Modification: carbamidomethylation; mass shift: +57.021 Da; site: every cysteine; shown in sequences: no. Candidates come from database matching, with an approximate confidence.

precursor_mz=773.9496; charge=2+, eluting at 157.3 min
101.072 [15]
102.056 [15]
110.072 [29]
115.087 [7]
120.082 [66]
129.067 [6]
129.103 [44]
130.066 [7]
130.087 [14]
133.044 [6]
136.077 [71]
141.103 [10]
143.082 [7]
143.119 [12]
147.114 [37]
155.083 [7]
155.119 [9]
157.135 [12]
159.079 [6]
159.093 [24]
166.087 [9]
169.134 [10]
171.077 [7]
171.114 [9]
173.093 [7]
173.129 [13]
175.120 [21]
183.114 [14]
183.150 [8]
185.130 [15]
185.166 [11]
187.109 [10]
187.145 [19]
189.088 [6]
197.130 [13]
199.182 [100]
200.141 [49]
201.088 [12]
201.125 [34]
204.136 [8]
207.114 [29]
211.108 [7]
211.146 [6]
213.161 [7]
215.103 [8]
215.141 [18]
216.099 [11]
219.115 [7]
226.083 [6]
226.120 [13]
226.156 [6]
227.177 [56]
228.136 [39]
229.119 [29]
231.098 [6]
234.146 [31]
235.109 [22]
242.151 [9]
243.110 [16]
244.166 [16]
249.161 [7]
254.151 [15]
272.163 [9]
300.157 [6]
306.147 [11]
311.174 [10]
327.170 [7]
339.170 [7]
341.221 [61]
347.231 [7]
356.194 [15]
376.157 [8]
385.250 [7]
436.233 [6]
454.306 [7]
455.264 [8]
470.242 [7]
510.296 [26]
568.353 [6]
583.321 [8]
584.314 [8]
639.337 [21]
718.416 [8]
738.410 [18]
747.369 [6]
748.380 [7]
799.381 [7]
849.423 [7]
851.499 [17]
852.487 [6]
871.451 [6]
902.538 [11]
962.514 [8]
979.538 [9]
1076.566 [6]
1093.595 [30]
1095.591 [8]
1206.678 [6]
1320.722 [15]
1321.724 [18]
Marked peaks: 147.114 is y1 +K | 234.146 is y2 +S | 347.231 is y3 +I | 510.296 is y4 +Y | 639.337 is y5 +E | 738.410 is y6 +V | 851.499 is y7 +L | 1093.595 is y9 +NQ | 1206.678 is y10 +I | 1320.722 is y11 +N | 227.177 is b2 +II | 341.221 is b3 +N | 454.306 is b4 +I | 568.353 is b5 +N | 129.103 is y1-18 | 130.087 is y1-17 | 962.514 is y8-17 | 1076.566 is y9-17 | 199.182 is a2 | 356.194 is int(INQ) | 455.264 is int(ININ) | 470.242 is int(NINQ) | 101.072 is immonium Q | 102.056 is immonium E | 136.077 is immonium Y | 1321.724 is y11 13C
Peptide candidates:
1. IININQLVEYISK - 0.99
Molecular formula: C71H119N17O21; Monoisotopic mass: 1545.8766 Da; Mass error: +5.2 ppm; Intensity explained: 42%; Backbone bonds with an ion: 11 of 12; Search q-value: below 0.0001

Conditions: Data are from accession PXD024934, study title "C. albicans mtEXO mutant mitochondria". Species sampled: Candida albicans. Sample details: material: isolated mitochondria; extract: FASP trypsin digest. Digestion enzyme: trypsin. Run on LTQ Orbitrap Elite, fragmented with HCD.